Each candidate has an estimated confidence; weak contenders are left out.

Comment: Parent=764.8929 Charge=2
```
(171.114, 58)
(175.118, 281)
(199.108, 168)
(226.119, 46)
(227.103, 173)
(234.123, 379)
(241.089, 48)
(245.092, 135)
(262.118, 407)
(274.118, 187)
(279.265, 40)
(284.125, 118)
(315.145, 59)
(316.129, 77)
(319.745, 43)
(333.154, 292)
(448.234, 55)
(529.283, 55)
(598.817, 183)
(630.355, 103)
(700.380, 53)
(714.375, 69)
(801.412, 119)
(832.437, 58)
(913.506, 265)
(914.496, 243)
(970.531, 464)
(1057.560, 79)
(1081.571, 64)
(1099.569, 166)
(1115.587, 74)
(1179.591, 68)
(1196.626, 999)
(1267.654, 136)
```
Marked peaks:
y1	175.118
y5	630.355
y8	913.506
y9	970.531
y10	1099.569
y11	1196.626
y11^2	598.817
y12	1267.654
b2	262.118
b3	333.154
y10-H2O	1081.571
y11-NH3	1179.591
b2-NH3	245.092
b3-H2O	315.145
b3-NH3	316.129
a2	234.123
int(PE-CO)	199.108
int(PE)	227.103
int(PEG)	284.125
Rank 1: NFAPEGPSVQIVDR
Probability correct: 99%
Calculated monoisotopic mass: 1527.7682 Da
Error: +2.0 ppm
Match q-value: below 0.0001
Protein: Transcriptional regulator HxlR family (Rmet_4546, Q1LEL5)
Residues: 112-125
Taxon: Cupriavidus metallidurans

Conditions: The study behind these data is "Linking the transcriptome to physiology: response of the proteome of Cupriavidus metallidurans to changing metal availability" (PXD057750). Source species: Cupriavidus metallidurans CH34. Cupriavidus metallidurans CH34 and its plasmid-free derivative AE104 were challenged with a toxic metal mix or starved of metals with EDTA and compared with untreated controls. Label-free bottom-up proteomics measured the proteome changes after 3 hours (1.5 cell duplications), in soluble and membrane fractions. Experimental condition: medium: Tris-buffered mineral salt medium with sodium gluconate. Proteolysis: trypsin. Spectra were recorded on Orbitrap Exploris 480 using HCD fragmentation.